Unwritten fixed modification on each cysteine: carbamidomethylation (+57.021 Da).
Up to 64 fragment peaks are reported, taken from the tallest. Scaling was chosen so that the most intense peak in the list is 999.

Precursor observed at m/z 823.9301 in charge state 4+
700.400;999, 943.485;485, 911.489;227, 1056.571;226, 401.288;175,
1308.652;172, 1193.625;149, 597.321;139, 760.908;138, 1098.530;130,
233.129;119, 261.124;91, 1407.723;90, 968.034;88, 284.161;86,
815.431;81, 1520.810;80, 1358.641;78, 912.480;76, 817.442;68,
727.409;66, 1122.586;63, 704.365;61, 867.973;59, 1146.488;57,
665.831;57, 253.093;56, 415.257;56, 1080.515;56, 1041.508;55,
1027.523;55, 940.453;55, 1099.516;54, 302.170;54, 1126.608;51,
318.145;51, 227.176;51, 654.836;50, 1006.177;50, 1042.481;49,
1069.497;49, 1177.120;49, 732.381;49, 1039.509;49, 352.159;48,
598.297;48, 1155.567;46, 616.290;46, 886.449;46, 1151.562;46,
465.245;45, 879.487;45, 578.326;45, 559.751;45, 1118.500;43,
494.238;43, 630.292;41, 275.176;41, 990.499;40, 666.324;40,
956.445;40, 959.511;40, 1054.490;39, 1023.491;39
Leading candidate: VLLDSM[Oxidation]HGATGPYISTILVDHLGADPSDLLR - 99%
Mods: oxidation on M6; Chemical formula: C145H234N38O47S; Calculated mass: 3291.6809 Da; Intensity explained: 78%; Bond coverage: 19 of 30; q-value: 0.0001; Organism: Caenorhabditis elegans; Neutral mass: 3291.691 Da; Residues whose order the peaks leave open: V1-L2, L3-A9, P26-D28, L29-R31
Ions assigned:
- 700.400: y6
- 943.485: y9
- 911.489: y17(2+)
- 1056.571: y10
- 401.288: y3
- 1308.652: y12
- 1193.625: y11
- 597.321: y11(2+)
- 760.908: y14(2+)
- 1098.530: b11
- 233.129: internal PY-CO
- 261.124: internal PY
- 1407.723: y13
- 968.034: y18(2+)
- 284.161: internal IST-H2O
- 815.431: y7
- 1520.810: y14
- 1358.641: b13
- 817.442: y15(2+)
- 704.365: y13(2+)
- 867.973: y16(2+)
- 253.093: internal DH
- 415.257: internal ISTI
- 1080.515: b11-H2O
- 1041.508: b10
- 1027.523: y29(3+)
- 940.453: b9
- 302.170: internal IST
- 1126.608: y21(2+)
- 318.145: internal GPY
- 227.176: internal LL
- 654.836: y12(2+)
- 1177.120: y22(2+)
- 598.297: b12(2+)
- 886.449: y8
- 465.245: internal LVDH
- 959.511: y18-NH3(2+)
- 1023.491: b10-H2O

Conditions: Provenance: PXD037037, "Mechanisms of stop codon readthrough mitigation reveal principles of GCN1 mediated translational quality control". Organisms in this study: Caenorhabditis elegans and Homo sapiens. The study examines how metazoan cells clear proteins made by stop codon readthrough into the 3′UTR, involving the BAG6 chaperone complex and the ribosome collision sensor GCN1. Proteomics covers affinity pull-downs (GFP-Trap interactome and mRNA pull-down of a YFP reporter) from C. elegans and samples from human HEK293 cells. Protein digestion was performed with trypsin. Instrument: Q Exactive HF; fragmentation: HCD.